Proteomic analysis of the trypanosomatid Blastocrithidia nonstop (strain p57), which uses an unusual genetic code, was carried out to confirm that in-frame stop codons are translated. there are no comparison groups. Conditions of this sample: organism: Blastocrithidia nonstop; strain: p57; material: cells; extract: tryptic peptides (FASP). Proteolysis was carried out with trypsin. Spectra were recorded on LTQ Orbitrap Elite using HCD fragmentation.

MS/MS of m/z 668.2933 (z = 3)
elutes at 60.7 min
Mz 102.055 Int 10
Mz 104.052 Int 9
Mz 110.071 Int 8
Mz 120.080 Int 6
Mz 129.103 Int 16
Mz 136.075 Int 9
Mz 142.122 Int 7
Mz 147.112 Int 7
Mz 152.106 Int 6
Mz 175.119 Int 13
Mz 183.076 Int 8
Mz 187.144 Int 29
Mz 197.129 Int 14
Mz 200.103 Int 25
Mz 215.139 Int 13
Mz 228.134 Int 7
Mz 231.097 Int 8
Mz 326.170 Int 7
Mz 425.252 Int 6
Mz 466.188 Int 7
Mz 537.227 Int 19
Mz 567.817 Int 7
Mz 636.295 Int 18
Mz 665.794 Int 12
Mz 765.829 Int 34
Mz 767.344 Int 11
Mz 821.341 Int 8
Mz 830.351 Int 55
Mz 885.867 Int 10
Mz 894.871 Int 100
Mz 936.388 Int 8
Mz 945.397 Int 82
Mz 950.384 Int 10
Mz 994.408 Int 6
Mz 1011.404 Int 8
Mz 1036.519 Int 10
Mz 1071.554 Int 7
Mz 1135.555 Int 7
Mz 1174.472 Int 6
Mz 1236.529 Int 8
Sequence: LTEEAERYDEMVAC[Carbamidomethyl]MR
Posterior probability: 0.99
PTMs: carbamidomethylation on C14 | Calculated mass: 2001.8594 Da | Error: -0.7 ppm | Order not fixed by the main ion series: A5-E6, D9-E10, C14-M15
Peak assignments: imm(E) at 102.06, imm(M) at 104.05, imm(Y) at 136.08, y1 at 175.12, a2 at 187.14, b2-H2O at 197.13, b2 at 215.14, int. TE at 231.10, b3-H2O at 326.17, y3 at 466.19, y4 at 537.23, y5 at 636.30, y10^2 at 665.79, y12^2 at 765.83, y6 at 767.34, y13-H2O^2 at 821.34, y13^2 at 830.35, y14-H2O^2 at 885.87, y14^2 at 894.87, y15-H2O^2 at 936.39, y15^2 at 945.40, y8 at 1011.40, y9 at 1174.47, b10 at 1236.53